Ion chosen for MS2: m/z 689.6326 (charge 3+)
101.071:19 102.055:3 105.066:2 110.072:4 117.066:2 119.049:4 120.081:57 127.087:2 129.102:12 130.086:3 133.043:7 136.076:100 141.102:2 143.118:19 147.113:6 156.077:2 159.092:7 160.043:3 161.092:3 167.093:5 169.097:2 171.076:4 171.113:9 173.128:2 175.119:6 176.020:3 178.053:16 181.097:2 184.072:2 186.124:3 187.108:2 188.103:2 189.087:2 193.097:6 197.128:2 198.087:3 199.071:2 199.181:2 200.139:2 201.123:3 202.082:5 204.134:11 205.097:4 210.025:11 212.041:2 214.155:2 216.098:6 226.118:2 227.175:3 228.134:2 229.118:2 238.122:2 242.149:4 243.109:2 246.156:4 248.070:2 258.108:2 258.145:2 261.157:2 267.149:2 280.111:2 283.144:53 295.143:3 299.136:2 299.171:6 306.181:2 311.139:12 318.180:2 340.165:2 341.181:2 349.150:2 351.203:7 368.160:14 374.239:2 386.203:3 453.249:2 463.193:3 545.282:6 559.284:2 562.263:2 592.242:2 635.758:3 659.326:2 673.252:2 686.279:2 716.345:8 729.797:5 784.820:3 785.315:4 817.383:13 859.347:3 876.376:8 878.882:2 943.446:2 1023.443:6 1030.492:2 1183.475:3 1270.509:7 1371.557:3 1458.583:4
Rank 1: YFGLQSTSC(+57.02)FC(+57.02)GNH(+57.02)FGK (confidence 90%)
Modifications: carbamidomethylation on C9, carbamidomethylation on C11 and carbamidomethylation on H14
Formula: C91H127N25O27S2
Calculated mass: 2065.8775 Da
Mass error: -0.7 ppm
Measured neutral mass: 2065.876 Da
Fragment annotation:
imm(Q) 101.07
imm(H) 110.07
imm(F) 120.08
y_1-18 129.10
y_1-17 130.09
imm(C(cam)) 133.04
imm(Y) 136.08
internal-GL-28 143.12
y_1 147.11
internal-ST-28 161.09
internal-ST-18 171.08
internal-GL 171.11
y_2-18 186.12
y_2-17 187.11
internal-QS-28 188.10
internal-ST 189.09
internal-QS-18 198.09
y_2 204.13
internal-FG 205.10
internal-LQ-28 214.16
internal-QS 216.10
internal-LQ 242.15
internal-SC(+57.02) 248.07
a_2 283.14
internal-GLQ 299.17
b_2 311.14
internal-FGL 318.18
a_3 340.17
y_3 351.20
b_3 368.16
internal-GLQS 386.20
y_4 545.28
y_9^2+ 592.24
y_10^2+ 635.76
y_5 659.33
y_11^2+ 686.28
y_6 716.35
y_12^2+ 729.80
y_13-18^2+ 784.82
y_13-17^2+ 785.32
y_7-17 859.35
y_7 876.38
y_15^2+ 878.88
y_8 1023.44
y_9 1183.48
y_10 1270.51
y_11 1371.56
y_12 1458.58

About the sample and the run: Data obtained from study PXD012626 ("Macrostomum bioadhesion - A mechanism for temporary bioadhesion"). Taxon: Macrostomum lignano. Sample conditions: strain: DV1; material: adhesive footprints. The protease used was trypsin. Instrument = Q Exactive; fragmentation = HCD.